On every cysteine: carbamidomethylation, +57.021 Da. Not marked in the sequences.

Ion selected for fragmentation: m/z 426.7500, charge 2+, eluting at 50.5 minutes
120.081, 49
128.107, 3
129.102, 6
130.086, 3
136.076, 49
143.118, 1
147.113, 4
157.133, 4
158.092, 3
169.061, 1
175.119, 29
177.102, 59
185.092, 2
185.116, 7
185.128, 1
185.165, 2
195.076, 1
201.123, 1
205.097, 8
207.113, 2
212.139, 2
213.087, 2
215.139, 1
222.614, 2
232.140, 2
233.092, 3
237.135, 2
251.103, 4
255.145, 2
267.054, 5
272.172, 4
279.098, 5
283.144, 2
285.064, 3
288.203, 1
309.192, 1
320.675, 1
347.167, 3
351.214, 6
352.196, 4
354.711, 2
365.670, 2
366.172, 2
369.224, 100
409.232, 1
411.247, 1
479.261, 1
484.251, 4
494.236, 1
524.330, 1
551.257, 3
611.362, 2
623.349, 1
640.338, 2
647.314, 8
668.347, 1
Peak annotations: no assignments
Top hit: no reliable match

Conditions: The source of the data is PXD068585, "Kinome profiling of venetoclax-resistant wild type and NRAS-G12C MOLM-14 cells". Biological source: Homo sapiens. Cell lysates (1 mg protein) enriched on multiplexed kinase inhibitor beads, eluted, reduced/alkylated, trypsin digested, C18 desalted; 120-min C18 nanoLC gradient, Orbitrap DDA (HCD, 20 dependent scans). Conditions of this sample: strain: MOLM-14; material: cells; genotype: NRAS G12C; extract: multiplexed kinase inhibitor bead enrichment. Digestion: trypsin. Fragment spectra were generated by HCD and measured on Q Exactive HF.